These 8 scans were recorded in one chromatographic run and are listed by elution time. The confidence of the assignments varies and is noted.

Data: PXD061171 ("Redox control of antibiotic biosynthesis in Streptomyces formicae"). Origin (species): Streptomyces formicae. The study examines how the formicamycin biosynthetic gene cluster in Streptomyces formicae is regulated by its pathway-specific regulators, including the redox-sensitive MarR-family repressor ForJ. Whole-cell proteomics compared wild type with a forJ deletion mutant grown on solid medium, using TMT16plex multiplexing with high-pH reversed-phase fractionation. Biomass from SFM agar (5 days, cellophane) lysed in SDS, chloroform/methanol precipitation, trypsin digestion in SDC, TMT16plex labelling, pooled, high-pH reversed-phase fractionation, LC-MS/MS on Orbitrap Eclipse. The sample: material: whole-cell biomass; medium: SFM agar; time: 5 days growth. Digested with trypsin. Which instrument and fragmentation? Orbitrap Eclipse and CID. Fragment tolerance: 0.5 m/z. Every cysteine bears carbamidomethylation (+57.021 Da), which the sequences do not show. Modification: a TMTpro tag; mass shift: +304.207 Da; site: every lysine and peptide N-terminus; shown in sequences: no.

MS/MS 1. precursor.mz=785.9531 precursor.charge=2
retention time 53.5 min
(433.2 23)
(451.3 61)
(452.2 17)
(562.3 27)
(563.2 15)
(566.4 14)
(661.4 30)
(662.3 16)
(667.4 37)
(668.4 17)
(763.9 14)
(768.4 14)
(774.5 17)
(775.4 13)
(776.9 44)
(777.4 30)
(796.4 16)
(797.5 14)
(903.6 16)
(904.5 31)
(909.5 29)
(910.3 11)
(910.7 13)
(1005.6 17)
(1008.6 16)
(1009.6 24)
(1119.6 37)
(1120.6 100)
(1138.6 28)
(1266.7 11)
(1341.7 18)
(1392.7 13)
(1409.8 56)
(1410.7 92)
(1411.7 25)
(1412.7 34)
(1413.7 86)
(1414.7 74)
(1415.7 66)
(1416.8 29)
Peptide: QEVLETDK selected as M+1 (confidence 99%)
Modifications: only the fixed ones
Monoisotopic mass: 1568.8907 Da
Protein's organism: Streptomyces formicae
Order taken from the database: none
Assigned peaks:
(433.2 23) [b1]
(451.3 61) [y1]
(452.2 17) [y1+i]
(562.3 27) [b2]
(563.2 15) [n/a]
(566.4 14) [y2]
(661.4 30) [b3]
(662.3 16) [b3+i]
(667.4 37) [y3]
(668.4 17) [y3+i]
(763.9 14) [n/a]
(768.4 14) [n/a]
(774.5 17) [b4]
(775.4 13) [n/a]
(776.9 44) [n/a]
(777.4 30) [precursor-NH3²⁺]
(796.4 16) [y4]
(797.5 14) [n/a]
(903.6 16) [b5]
(904.5 31) [n/a]
(909.5 29) [y5]
(910.3 11) [n/a]
(910.7 13) [n/a]
(1005.6 17) [n/a]
(1008.6 16) [y6]
(1009.6 24) [n/a]
(1119.6 37) [b7]
(1120.6 100) [y7-NH3]
(1138.6 28) [n/a]
(1266.7 11) [n/a]
(1341.7 18) [n/a]
(1392.7 13) [n/a]
(1409.8 56) [n/a]
(1410.7 92) [n/a]
(1411.7 25) [n/a]
(1412.7 34) [n/a]
(1413.7 86) [n/a]
(1414.7 74) [n/a]
(1415.7 66) [n/a]
(1416.8 29) [n/a]

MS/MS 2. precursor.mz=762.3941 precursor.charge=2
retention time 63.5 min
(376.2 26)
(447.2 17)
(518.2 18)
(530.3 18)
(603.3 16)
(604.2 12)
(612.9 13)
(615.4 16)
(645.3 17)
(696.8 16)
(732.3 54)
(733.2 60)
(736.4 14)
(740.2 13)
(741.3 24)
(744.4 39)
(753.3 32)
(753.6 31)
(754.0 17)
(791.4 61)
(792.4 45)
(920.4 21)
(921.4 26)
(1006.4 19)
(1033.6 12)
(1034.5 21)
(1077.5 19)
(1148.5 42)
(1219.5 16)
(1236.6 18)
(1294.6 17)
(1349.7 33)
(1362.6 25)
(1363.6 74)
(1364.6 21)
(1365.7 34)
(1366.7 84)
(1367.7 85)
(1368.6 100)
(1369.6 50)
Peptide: AAASADELWER selected as M+1 (confidence 99%)
Modifications: only the fixed ones
Monoisotopic mass: 1521.7748 Da
Protein's organism: Streptomyces formicae
Order taken from the database: S4-D6, E10-R11
Assigned peaks:
(376.2 26) [b1]
(447.2 17) [b2]
(518.2 18) [b3]
(530.3 18) [n/a]
(603.3 16) [y4]
(604.2 12) [n/a]
(612.9 13) [n/a]
(615.4 16) [n/a]
(645.3 17) [n/a]
(696.8 16) [n/a]
(732.3 54) [y5]
(733.2 60) [n/a]
(736.4 14) [n/a]
(740.2 13) [n/a]
(741.3 24) [n/a]
(744.4 39) [n/a]
(753.3 32) [precursor-H2O²⁺]
(753.6 31) [n/a]
(754.0 17) [n/a]
(791.4 61) [b6]
(792.4 45) [n/a]
(920.4 21) [b7]
(921.4 26) [n/a]
(1006.4 19) [n/a]
(1033.6 12) [b8]
(1034.5 21) [n/a]
(1077.5 19) [n/a]
(1148.5 42) [n/a]
(1219.5 16) [b9]
(1236.6 18) [n/a]
(1294.6 17) [n/a]
(1349.7 33) [n/a]
(1362.6 25) [n/a]
(1363.6 74) [n/a]
(1364.6 21) [n/a]
(1365.7 34) [n/a]
(1366.7 84) [n/a]
(1367.7 85) [n/a]
(1368.6 100) [n/a]
(1369.6 50) [n/a]

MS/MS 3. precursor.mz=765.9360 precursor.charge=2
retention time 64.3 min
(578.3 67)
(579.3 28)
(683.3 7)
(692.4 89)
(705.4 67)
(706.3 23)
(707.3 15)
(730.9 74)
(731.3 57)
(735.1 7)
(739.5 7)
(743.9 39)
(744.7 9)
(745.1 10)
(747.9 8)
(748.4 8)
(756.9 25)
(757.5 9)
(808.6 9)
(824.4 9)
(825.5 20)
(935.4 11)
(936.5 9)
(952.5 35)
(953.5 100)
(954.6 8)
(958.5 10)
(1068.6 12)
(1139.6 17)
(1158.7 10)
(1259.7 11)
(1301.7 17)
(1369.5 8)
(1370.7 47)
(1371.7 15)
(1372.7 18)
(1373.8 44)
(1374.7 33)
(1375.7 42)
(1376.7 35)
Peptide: SADQPLGALTPR selected as M+1 (confidence 20%); alternatively SADQ[Deamidated]PLGALTPR (confidence 5%)
A deamidated peptide is hard to tell from a heavier isotope of the unmodified one.
Assigned peaks for the first candidate:
(578.3 67) [b3]
(579.3 28) [b3+i]
(683.3 7) [n/a]
(692.4 89) [n/a]
(705.4 67) [n/a]
(706.3 23) [n/a]
(707.3 15) [n/a]
(730.9 74) [n/a]
(731.3 57) [n/a]
(735.1 7) [n/a]
(739.5 7) [n/a]
(743.9 39) [n/a]
(744.7 9) [n/a]
(745.1 10) [n/a]
(747.9 8) [n/a]
(748.4 8) [n/a]
(756.9 25) [n/a]
(757.5 9) [n/a]
(808.6 9) [n/a]
(824.4 9) [y8]
(825.5 20) [n/a]
(935.4 11) [y9-NH3]
(936.5 9) [n/a]
(952.5 35) [y9]
(953.5 100) [n/a]
(954.6 8) [n/a]
(958.5 10) [n/a]
(1068.6 12) [n/a]
(1139.6 17) [b9-H2O]
(1158.7 10) [n/a]
(1259.7 11) [n/a]
(1301.7 17) [n/a]
(1369.5 8) [n/a]
(1370.7 47) [n/a]
(1371.7 15) [n/a]
(1372.7 18) [n/a]
(1373.8 44) [n/a]
(1374.7 33) [n/a]
(1375.7 42) [n/a]
(1376.7 35) [n/a]

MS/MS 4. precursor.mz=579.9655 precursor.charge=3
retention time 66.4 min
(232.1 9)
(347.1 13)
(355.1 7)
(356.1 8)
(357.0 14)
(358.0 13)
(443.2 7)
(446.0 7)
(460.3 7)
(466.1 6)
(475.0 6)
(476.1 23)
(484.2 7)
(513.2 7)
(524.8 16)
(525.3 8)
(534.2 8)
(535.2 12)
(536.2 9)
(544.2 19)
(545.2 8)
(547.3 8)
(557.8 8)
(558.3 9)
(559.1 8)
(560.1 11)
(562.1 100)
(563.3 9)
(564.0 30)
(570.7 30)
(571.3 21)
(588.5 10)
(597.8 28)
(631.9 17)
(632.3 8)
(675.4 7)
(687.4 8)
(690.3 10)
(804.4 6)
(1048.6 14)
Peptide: IGLSEDEITEN[Deamidated]GR (confidence 98%)
Modifications: deamidation on N11
Monoisotopic mass: 1736.8753 Da
Protein's organism: Streptomyces formicae
Order taken from the database: I1-L3, I8-T9, G12-R13
Assigned peaks:
(232.1 9) [y2]
(347.1 13) [y3]
(355.1 7) [n/a]
(356.1 8) [n/a]
(357.0 14) [n/a]
(358.0 13) [n/a]
(443.2 7) [n/a]
(446.0 7) [n/a]
(460.3 7) [b6²⁺]
(466.1 6) [n/a]
(475.0 6) [n/a]
(476.1 23) [y4]
(484.2 7) [n/a]
(513.2 7) [n/a]
(524.8 16) [b7²⁺]
(525.3 8) [n/a]
(534.2 8) [n/a]
(535.2 12) [n/a]
(536.2 9) [n/a]
(544.2 19) [n/a]
(545.2 8) [n/a]
(547.3 8) [n/a]
(557.8 8) [n/a]
(558.3 9) [n/a]
(559.1 8) [n/a]
(560.1 11) [y5-NH3]
(562.1 100) [n/a]
(563.3 9) [n/a]
(564.0 30) [n/a]
(570.7 30) [n/a]
(571.3 21) [n/a]
(588.5 10) [b3]
(597.8 28) [n/a]
(631.9 17) [b9²⁺]
(632.3 8) [n/a]
(675.4 7) [b4]
(687.4 8) [b10-H2O²⁺]
(690.3 10) [y6]
(804.4 6) [b5]
(1048.6 14) [b7]

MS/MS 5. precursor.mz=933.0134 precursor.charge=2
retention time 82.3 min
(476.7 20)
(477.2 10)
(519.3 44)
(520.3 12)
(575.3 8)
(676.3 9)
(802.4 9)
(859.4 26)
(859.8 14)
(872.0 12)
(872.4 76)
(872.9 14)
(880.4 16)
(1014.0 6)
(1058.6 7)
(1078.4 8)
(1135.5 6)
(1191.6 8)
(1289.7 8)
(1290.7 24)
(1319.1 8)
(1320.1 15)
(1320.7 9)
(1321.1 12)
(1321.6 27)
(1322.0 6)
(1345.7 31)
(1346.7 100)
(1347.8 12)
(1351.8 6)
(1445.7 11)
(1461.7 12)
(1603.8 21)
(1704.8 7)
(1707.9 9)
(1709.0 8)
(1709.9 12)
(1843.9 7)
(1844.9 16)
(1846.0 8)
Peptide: VDPLGLYGAVPTDSR selected as M+1 (confidence 65%)
Assigned peaks:
(476.7 20) [n/a]
(477.2 10) [n/a]
(519.3 44) [b2]
(520.3 12) [b2+i]
(575.3 8) [y5]
(676.3 9) [n/a]
(802.4 9) [y8]
(859.4 26) [n/a]
(859.8 14) [n/a]
(872.0 12) [n/a]
(872.4 76) [n/a]
(872.9 14) [n/a]
(880.4 16) [n/a]
(1014.0 6) [n/a]
(1058.6 7) [n/a]
(1078.4 8) [y10]
(1135.5 6) [y11]
(1191.6 8) [n/a]
(1289.7 8) [b10]
(1290.7 24) [n/a]
(1319.1 8) [n/a]
(1320.1 15) [n/a]
(1320.7 9) [n/a]
(1321.1 12) [n/a]
(1321.6 27) [n/a]
(1322.0 6) [n/a]
(1345.7 31) [y13]
(1346.7 100) [n/a]
(1347.8 12) [n/a]
(1351.8 6) [n/a]
(1445.7 11) [n/a]
(1461.7 12) [n/a]
(1603.8 21) [n/a]
(1704.8 7) [n/a]
(1707.9 9) [n/a]
(1709.0 8) [n/a]
(1709.9 12) [n/a]
(1843.9 7) [n/a]
(1844.9 16) [n/a]
(1846.0 8) [n/a]

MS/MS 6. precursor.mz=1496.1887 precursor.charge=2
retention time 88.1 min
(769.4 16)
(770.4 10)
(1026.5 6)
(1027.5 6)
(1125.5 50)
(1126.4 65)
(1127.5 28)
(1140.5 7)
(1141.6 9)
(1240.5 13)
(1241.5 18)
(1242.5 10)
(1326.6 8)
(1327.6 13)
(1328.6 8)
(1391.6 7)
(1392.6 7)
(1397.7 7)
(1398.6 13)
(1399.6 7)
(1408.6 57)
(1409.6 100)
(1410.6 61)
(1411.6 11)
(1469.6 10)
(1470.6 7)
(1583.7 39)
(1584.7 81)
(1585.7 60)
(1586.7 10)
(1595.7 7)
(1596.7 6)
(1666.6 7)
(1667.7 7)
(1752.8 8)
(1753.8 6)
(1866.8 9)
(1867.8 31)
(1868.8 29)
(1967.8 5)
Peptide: SYVDAWNWAADPAN[Deamidated]GQQNSSWYR (confidence 85%)
Modifications: deamidation on N14
Monoisotopic mass: 2990.3544 Da
Protein's organism: Streptomyces formicae
Order taken from the database: S1-D4, A5-W6, A10-D11, P12-A13, G15-R23
Assigned peaks:
(769.4 16) [b4]
(770.4 10) [b4+i]
(1026.5 6) [b6]
(1027.5 6) [n/a]
(1125.5 50) [y9]
(1126.4 65) [n/a]
(1127.5 28) [n/a]
(1140.5 7) [b7]
(1141.6 9) [n/a]
(1240.5 13) [y10]
(1241.5 18) [n/a]
(1242.5 10) [n/a]
(1326.6 8) [b8]
(1327.6 13) [n/a]
(1328.6 8) [n/a]
(1391.6 7) [y12-NH3]
(1392.6 7) [y12-NH3+i]
(1397.7 7) [b9]
(1398.6 13) [n/a]
(1399.6 7) [n/a]
(1408.6 57) [y12]
(1409.6 100) [n/a]
(1410.6 61) [n/a]
(1411.6 11) [n/a]
(1469.6 10) [n/a]
(1470.6 7) [n/a]
(1583.7 39) [b11]
(1584.7 81) [n/a]
(1585.7 60) [n/a]
(1586.7 10) [n/a]
(1595.7 7) [n/a]
(1596.7 6) [n/a]
(1666.6 7) [n/a]
(1667.7 7) [n/a]
(1752.8 8) [n/a]
(1753.8 6) [n/a]
(1866.8 9) [b14]
(1867.8 31) [n/a]
(1868.8 29) [n/a]
(1967.8 5) [n/a]

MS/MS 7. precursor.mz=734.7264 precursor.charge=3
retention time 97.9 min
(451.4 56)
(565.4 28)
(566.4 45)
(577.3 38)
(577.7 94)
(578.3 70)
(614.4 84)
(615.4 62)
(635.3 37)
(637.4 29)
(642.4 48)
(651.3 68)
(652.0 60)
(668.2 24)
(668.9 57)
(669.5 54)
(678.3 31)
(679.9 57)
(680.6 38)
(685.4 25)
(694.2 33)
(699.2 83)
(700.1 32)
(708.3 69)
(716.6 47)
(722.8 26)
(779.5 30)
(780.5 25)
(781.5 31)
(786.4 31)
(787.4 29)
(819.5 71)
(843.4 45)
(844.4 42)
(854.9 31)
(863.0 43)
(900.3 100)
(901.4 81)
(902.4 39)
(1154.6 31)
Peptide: LFTLTSDAFGGGDPLTQR selected as M+2 (confidence 90%)
Modifications: only the fixed ones
Monoisotopic mass: 2199.1496 Da
Protein's organism: Streptomyces formicae
Order taken from the database: L1-F2, T3-L4, T5-F9, G12-D13, P14-R18
Assigned peaks:
(451.4 56) [n/a]
(565.4 28) [b2]
(566.4 45) [n/a]
(577.3 38) [n/a]
(577.7 94) [n/a]
(578.3 70) [n/a]
(614.4 84) [y5]
(615.4 62) [n/a]
(635.3 37) [n/a]
(637.4 29) [n/a]
(642.4 48) [n/a]
(651.3 68) [b9²⁺]
(652.0 60) [n/a]
(668.2 24) [n/a]
(668.9 57) [n/a]
(669.5 54) [n/a]
(678.3 31) [n/a]
(679.9 57) [n/a]
(680.6 38) [n/a]
(685.4 25) [n/a]
(694.2 33) [n/a]
(699.2 83) [n/a]
(700.1 32) [n/a]
(708.3 69) [b11²⁺]
(716.6 47) [n/a]
(722.8 26) [n/a]
(779.5 30) [b4]
(780.5 25) [n/a]
(781.5 31) [n/a]
(786.4 31) [y7]
(787.4 29) [n/a]
(819.5 71) [n/a]
(843.4 45) [y8]
(844.4 42) [n/a]
(854.9 31) [n/a]
(863.0 43) [n/a]
(900.3 100) [y9]
(901.4 81) [n/a]
(902.4 39) [n/a]
(1154.6 31) [n/a]

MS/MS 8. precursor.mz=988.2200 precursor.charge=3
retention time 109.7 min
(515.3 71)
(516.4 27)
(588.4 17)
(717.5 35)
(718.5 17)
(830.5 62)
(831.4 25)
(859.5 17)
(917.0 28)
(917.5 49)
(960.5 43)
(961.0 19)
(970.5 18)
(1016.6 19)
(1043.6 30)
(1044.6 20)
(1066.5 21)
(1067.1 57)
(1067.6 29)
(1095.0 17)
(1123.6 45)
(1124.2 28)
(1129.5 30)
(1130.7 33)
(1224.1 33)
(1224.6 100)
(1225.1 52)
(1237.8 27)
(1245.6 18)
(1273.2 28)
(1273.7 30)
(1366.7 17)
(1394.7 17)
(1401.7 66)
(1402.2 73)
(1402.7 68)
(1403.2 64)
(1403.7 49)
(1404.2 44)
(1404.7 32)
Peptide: LAVEGPGDELKDLADTVDGLLGR selected as M+1 (confidence 99%)
Modifications: only the fixed ones
Monoisotopic mass: 2960.6316 Da
Protein's organism: Streptomyces formicae
Order taken from the database: A2-V3, P6-D8, E9-K11, A14-D15, T16-D18, G19-G22
Assigned peaks:
(515.3 71) [y5]
(516.4 27) [y5+i]
(588.4 17) [b3]
(717.5 35) [b4]
(718.5 17) [b4+i]
(830.5 62) [y8]
(831.4 25) [y8+i]
(859.5 17) [b11²⁺]
(917.0 28) [n/a]
(917.5 49) [b12²⁺]
(960.5 43) [y15²⁺]
(961.0 19) [n/a]
(970.5 18) [n/a]
(1016.6 19) [y10]
(1043.6 30) [b8]
(1044.6 20) [b8+i]
(1066.5 21) [n/a]
(1067.1 57) [b15²⁺]
(1067.6 29) [n/a]
(1095.0 17) [y18²⁺]
(1123.6 45) [n/a]
(1124.2 28) [n/a]
(1129.5 30) [y11]
(1130.7 33) [n/a]
(1224.1 33) [n/a]
(1224.6 100) [b18²⁺]
(1225.1 52) [n/a]
(1237.8 27) [n/a]
(1245.6 18) [n/a]
(1273.2 28) [y22²⁺]
(1273.7 30) [n/a]
(1366.7 17) [n/a]
(1394.7 17) [b22²⁺]
(1401.7 66) [n/a]
(1402.2 73) [n/a]
(1402.7 68) [n/a]
(1403.2 64) [n/a]
(1403.7 49) [n/a]
(1404.2 44) [n/a]
(1404.7 32) [n/a]